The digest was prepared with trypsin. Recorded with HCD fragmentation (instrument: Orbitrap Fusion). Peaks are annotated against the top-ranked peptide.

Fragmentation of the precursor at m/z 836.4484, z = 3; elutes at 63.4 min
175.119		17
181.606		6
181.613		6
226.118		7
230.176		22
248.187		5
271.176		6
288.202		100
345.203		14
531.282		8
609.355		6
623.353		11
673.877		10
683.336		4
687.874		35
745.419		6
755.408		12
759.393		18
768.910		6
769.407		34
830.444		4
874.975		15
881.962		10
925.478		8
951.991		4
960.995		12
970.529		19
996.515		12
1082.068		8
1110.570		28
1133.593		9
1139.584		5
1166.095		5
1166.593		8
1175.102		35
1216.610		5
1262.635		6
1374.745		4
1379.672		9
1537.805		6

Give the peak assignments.
175.12 -> y1, 288.20 -> y2, 745.42 -> y7, 970.53 -> y9, 1133.59 -> y10, 1262.64 -> y11, 874.98 -> y13^2, 1082.07 -> y16^2, 345.20 -> b1, 531.28 -> b2, 759.39 -> b4, 623.35 -> b6^2, 1374.75 -> b7, 687.87 -> b7^2, 1537.81 -> b8, 769.41 -> b8^2, 881.96 -> b10^2, 925.48 -> b11^2, 961.00 -> b12^2, 996.52 -> b13^2, 1110.57 -> b15^2, 271.18 -> y2-17, 951.99 -> b12-18^2, 830.44 -> precursor-18^3, 226.12 -> PQ internal

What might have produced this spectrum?
[TMT6plex]-N[Deamidated]WIDK[TMT6plex]EEYPQSAAIDLR, probability 99%

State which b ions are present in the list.
b1, b2, b4, b6, b7, b8, b10, b11, b12, b13 and b15.